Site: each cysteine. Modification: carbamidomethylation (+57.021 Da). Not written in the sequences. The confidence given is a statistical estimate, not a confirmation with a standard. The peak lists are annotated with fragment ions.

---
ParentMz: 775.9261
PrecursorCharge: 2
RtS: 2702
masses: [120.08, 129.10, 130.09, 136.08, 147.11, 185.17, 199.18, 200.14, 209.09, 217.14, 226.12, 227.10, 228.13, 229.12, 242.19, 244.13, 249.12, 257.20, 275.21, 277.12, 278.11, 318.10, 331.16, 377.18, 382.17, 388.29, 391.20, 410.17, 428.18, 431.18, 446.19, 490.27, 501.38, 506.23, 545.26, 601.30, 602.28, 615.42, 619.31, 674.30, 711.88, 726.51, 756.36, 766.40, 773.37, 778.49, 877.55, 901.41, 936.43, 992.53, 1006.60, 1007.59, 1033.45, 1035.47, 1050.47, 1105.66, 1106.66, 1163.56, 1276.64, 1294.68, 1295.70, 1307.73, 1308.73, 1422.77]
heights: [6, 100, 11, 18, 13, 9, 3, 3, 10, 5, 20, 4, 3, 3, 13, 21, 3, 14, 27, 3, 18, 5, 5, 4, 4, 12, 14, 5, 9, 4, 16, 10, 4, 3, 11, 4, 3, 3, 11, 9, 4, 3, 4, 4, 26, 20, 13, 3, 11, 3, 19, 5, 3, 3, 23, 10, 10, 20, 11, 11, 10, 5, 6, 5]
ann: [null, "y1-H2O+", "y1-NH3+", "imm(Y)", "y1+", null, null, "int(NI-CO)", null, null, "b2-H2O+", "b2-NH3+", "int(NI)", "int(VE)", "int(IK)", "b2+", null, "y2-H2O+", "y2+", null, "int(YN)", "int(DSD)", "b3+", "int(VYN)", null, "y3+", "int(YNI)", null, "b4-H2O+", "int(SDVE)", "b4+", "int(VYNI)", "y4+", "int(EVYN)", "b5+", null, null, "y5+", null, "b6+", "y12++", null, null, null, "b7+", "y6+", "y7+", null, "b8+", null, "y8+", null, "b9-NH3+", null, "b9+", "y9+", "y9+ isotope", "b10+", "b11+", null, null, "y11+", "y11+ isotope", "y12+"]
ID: KDSDVEVYNIIKK
Conf.: almost certain
Calculated mass: 1549.8352 Da
Precursor mass error: +1.6 ppm
Matched intensity: 83%
Bond coverage: 12 of 12
Protein match: Serine hydroxymethyltransferase, cytosolic (SHMT1, P34896)

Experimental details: Sample: Homo sapiens. Fragmentation type: HCD.